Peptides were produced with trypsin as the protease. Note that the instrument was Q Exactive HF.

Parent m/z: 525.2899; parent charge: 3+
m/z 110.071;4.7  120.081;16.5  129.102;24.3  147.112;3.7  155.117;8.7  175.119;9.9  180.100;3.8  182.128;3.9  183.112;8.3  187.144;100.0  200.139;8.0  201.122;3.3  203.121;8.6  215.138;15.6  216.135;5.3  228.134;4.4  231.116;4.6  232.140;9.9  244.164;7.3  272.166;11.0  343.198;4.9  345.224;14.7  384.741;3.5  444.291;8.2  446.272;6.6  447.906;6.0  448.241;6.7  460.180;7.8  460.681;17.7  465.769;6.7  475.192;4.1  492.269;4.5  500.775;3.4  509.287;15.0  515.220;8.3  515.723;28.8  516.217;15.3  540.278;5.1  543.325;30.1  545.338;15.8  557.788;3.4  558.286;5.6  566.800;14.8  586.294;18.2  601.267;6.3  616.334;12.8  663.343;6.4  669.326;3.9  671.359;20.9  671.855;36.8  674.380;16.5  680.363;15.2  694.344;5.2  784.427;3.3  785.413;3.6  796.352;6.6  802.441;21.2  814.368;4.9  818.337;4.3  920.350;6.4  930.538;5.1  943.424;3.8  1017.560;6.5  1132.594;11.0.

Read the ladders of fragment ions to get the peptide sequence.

Neutral precursor mass: 1572.848 Da, from m/z 525.2899 at charge 3+.

y series from the C-terminal end, starting value H2O + H+ (19.018):
y1 175.119: +156.101 = R
y2 232.140: +57.021 = G
y3 345.224: +113.084 = L/I
y4 444.291: +99.067 = V
y5 545.338: +101.047 = T
y6 674.380: +129.042 = E
y7 802.441: +128.061 = Q
y8 930.538: +128.097 = K
y9 1017.560: +87.022 = S
y10 1132.594: +115.034 = D
From the last y ion up to MH+: 441.26 = unidentified residues

From a start of one proton (1.007), the b ions read from the N-terminal end:
b2 215.138: +214.131 = a gap that could be L/I + T
b3 343.198: +128.060 = Q

From b 343.198, y 1132.594 and the neutral mass: 99.07 = V

Combined: [214.131]QVDSKQETVLGR. These steps give only the mass of each gap. Read L as L or I.

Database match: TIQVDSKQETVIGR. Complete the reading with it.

214.131 Da is TI, whose residues add up to 214.132.
Its calculated mass is 1572.847 Da, and the precursor gives 1572.848.

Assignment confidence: 0.99
Fragment matches: 187.144 = a2, 671.855 = b12^2+, 802.441 = y7, 671.359 = y12-18^2+, 674.380 = y6, 545.338 = y5, 215.138 = b2, 680.363 = y12^2+, 509.287 = y9^2+, 566.800 = y10^2+, 345.224 = y3, 616.334 = y11^2+, 1132.594 = y10, 175.119 = y1, 232.140 = y2, 183.112 = int. TV-18, 444.291 = y4, 200.139 = int. QV-28, 465.769 = y8^2+, 1017.560 = y9, 663.343 = b12-17^2+, 558.286 = y10-17^2+, 216.135 = int. SK, 930.538 = y8, 343.198 = b3, 228.134 = int. QV, 785.413 = y7-17, 500.775 = y9-17^2+, 557.788 = y10-18^2+, 784.427 = y7-18, 201.122 = int. TV